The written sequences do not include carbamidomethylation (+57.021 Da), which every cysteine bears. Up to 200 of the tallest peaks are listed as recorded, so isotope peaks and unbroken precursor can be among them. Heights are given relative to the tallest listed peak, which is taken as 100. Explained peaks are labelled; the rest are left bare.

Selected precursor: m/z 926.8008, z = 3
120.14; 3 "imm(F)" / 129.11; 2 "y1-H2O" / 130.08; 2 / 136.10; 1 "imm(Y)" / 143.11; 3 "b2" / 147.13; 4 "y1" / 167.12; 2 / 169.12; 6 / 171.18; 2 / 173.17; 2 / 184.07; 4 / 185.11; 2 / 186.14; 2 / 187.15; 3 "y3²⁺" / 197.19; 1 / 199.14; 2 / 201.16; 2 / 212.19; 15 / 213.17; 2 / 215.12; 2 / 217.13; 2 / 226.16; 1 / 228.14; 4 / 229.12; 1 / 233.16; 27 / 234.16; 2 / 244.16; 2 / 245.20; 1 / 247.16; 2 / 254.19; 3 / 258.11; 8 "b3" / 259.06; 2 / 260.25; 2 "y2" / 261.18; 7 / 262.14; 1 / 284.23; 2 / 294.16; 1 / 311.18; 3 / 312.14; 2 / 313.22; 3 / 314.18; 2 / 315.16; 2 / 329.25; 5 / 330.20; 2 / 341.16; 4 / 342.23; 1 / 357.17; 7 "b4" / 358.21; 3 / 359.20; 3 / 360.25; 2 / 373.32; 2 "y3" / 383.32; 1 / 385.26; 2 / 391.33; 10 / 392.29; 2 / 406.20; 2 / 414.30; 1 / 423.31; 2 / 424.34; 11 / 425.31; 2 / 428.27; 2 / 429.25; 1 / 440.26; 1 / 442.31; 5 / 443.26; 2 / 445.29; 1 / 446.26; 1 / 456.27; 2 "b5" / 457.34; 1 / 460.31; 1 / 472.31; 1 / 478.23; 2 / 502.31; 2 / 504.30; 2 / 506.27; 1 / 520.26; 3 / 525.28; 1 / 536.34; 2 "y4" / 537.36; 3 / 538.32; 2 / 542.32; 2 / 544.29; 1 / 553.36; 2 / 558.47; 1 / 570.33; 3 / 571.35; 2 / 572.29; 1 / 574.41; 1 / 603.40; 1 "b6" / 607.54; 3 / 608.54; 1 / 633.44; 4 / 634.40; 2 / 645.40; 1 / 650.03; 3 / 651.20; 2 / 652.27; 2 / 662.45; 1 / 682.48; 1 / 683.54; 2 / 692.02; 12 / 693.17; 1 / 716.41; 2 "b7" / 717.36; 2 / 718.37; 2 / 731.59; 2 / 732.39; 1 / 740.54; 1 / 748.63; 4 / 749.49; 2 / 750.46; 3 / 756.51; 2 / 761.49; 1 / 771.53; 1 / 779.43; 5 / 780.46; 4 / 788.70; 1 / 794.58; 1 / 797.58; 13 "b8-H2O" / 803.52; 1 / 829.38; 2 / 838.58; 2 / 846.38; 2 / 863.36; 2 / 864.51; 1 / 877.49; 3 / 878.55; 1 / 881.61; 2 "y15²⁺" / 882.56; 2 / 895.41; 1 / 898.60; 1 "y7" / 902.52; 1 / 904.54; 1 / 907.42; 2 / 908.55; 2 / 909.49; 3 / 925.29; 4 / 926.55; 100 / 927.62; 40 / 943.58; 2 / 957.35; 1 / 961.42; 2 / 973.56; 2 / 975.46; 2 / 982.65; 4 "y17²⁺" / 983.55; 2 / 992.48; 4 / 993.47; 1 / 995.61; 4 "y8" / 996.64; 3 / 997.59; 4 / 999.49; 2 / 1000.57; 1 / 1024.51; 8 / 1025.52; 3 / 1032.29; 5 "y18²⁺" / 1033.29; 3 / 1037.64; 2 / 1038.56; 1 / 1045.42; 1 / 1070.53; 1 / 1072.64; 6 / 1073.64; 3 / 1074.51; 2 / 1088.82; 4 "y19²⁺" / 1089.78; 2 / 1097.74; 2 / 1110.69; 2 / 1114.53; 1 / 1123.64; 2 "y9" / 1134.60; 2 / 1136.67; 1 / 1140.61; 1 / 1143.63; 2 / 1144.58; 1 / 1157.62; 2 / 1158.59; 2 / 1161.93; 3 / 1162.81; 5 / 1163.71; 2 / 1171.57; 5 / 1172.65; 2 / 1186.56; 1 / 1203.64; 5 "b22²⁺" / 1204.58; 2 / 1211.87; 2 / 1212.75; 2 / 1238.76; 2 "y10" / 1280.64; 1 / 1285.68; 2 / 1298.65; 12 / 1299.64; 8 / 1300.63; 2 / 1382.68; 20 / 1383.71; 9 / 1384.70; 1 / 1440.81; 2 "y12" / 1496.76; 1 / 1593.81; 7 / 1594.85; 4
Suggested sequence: AADVVFLVDSSSFSDDKPSFQYLLK (confidence 99%)
Mods: none
Monoisotopic mass: 2777.3800 Da
Error: +0.2 ppm
Matched intensity: 12%
Cleavages seen: 17 of 24
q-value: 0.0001
Observed mass: 2777.381 Da
Order not shown by the fragments: D9-S10, S11-F13, S14-D15, S19-Q21

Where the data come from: The sample was taken from Exaiptasia diaphana. Recorded for this sample: material: host tissue fraction (symbionts removed). Enzyme: trypsin. Acquisition details: instrument Orbitrap Fusion Lumos, fragmentation HCD. The fragment scans are low resolution (about ±0.5 m/z).